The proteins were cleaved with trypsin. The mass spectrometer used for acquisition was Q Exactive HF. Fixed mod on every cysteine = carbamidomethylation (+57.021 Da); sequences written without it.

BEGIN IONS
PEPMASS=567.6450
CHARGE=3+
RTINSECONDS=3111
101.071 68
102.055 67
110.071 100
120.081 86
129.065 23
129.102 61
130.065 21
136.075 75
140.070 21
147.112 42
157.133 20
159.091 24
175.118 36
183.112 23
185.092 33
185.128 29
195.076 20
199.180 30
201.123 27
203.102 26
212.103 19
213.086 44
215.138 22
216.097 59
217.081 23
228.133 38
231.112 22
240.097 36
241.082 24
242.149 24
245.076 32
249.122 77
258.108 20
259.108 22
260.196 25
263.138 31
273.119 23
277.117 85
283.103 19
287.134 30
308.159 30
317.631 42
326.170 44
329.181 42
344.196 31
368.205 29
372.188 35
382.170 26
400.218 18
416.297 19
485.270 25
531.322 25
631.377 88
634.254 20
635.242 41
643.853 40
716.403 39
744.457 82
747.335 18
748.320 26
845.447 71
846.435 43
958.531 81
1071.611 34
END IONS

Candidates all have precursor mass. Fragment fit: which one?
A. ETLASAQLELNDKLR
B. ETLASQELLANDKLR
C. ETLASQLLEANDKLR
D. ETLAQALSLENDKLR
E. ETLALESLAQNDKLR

C, that is, ETLASQLLEANDKLR.

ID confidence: 0.99
Explained peaks:
  958.531 y8
  845.447 y7
  101.071 immonium Q
  102.055 a1
  326.170 b3-H2O
  213.086 b2-H2O
  329.181 int. SQL
  643.853 y11++
  716.403 y6
  175.118 y1
  1071.611 y9
  287.134 int. ASQ
  203.102 a2
  531.322 y4
  416.297 y3
  400.218 int. LASQ